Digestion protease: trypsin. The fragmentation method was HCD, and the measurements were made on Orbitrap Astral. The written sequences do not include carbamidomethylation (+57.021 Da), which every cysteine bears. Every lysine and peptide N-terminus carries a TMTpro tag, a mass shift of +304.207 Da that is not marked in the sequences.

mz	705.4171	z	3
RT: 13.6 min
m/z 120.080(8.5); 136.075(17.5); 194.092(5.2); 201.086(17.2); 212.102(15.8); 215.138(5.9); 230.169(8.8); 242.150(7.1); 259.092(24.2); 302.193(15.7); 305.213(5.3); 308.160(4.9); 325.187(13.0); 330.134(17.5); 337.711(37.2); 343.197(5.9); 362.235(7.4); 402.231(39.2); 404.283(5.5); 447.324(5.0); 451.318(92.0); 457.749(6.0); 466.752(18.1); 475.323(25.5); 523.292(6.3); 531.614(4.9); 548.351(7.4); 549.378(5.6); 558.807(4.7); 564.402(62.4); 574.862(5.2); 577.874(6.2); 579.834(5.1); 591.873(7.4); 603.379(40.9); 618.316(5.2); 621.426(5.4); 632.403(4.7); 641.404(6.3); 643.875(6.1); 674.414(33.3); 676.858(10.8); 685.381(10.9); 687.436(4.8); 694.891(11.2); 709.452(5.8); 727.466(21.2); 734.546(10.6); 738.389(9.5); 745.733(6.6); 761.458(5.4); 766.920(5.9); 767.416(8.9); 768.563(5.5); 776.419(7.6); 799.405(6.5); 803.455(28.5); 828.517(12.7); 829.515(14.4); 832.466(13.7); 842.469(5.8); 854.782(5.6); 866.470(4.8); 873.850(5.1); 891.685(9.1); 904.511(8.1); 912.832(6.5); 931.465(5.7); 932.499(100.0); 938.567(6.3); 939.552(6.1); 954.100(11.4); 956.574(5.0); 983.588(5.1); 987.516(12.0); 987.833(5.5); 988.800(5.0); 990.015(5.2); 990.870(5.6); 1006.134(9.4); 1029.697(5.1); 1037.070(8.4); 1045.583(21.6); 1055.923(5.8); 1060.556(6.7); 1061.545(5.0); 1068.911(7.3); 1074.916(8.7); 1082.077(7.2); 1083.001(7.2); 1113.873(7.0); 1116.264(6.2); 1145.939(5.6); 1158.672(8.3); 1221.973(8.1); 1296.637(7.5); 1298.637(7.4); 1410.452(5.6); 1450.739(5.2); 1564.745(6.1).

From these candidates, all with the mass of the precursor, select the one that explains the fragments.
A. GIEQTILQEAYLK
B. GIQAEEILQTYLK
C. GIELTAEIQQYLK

Best fit: B
Tally of matched b and y ions: 5 for A, 14 for B and 6 for C.

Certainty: confident, 99%
Matched peaks:
451.318	y1
564.402	y2
727.466	y3
828.517	y4
956.574	y5
591.873	y7(2+)
362.235	b1
475.323	b2
603.379	b3
674.414	b4
803.455	b5
932.499	b6
1045.583	b7
1158.672	b8
709.452	y3-H2O
938.567	y5-H2O
939.552	y5-NH3
447.324	a2
201.086	int. AE
242.150	int. IQ
259.092	int. EE
325.187	int. LQT-H2O
343.197	int. LQT
136.075	Imm-Y
305.213	intact tag